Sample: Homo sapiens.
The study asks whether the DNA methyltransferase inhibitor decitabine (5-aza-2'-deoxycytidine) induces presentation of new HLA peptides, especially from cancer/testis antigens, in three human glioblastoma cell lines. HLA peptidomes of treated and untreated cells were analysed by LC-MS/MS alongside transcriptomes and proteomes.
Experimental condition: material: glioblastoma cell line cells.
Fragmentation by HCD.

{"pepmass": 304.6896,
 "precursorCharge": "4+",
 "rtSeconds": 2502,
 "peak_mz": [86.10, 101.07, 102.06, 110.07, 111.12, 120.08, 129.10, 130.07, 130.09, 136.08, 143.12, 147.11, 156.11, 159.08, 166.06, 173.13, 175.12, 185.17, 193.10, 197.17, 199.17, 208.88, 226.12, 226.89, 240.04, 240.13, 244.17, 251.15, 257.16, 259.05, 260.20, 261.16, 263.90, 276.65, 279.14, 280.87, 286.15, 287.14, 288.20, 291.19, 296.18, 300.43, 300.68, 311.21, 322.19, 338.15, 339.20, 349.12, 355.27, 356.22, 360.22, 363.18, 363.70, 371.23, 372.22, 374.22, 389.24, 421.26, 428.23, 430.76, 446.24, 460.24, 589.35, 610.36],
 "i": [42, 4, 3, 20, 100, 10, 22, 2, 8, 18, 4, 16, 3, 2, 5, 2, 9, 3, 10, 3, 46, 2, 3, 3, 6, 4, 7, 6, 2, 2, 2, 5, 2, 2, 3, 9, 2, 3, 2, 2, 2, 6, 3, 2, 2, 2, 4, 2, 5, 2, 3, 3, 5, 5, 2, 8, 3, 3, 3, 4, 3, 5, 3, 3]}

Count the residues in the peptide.
It contains 11 residues.

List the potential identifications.
KGAVLHHLVNK - near certain

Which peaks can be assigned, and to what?
86.10 [imm L/I], 110.07 [imm H], 120.08 [b3-H2O²⁺], 129.10 [y1-H2O], 130.09 [y1-NH3], 147.11 [y1], 240.13 [b3-NH3], 257.16 [b3], 261.16 [y2], 300.43 [precursor-NH3⁴⁺], 300.68 [precursor-NH3⁴⁺+i], 339.20 [b4-NH3], 356.22 [b4], 360.22 [y3], 363.70 [b7-NH3²⁺], 372.22 [b7²⁺], 374.22 [y6²⁺], 421.26 [internal AVLH], 430.76 [y7²⁺], 589.35 [b6-NH3], 610.36 [y5]

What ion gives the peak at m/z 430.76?
The identity of the m/z 430.76 peak is y7²⁺: the last 7 residues (LHHLVNK), charge 2+.